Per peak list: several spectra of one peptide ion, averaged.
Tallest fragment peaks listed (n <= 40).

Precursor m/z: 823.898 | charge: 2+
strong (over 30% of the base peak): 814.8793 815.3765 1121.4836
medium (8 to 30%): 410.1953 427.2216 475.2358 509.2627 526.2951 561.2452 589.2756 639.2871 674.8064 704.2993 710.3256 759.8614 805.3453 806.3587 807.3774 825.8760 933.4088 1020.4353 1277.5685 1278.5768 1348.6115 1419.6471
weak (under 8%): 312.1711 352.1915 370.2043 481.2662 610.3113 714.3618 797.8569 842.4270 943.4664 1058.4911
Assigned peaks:
  312.17 y2 +HR
  475.24 y3 +Y
  589.28 y4 +N
  704.30 y5 +N(deam)
  805.35 y6 +T
  933.41 y7 +Q
  1020.44 y8 +S
  1121.48 y9 +T
  561.25 y9++
  1277.57 y11 +GV
  639.29 y11++
  1348.61 y12 +A
  674.81 y12++
  1419.65 y13 +A
  710.33 y13++
  759.86 y14++ +V
  370.20 b4
  427.22 b5 +G
  526.30 b6 +V
  714.36 b8 +TS
  842.43 b9 +Q
  943.47 b10 +T
  1058.49 b11 +N(deam)
  352.19 b4-H2O
  410.20 b5-NH3
  509.26 b6-NH3
  610.31 b7-NH3
  814.88 p-H2O++
  815.38 p-NH3++
  806.36 y6 iso1
  1278.58 y11 iso1
Peptide: QVAAGVTSQTN(deam)NYHR (prob. 95%)
Modifications: deamidation on N11
Formula: C68H107N23O25
Calculated mass: 1645.7808 Da

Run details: Taxonomy: Zea mays. Ions fragmented via CID.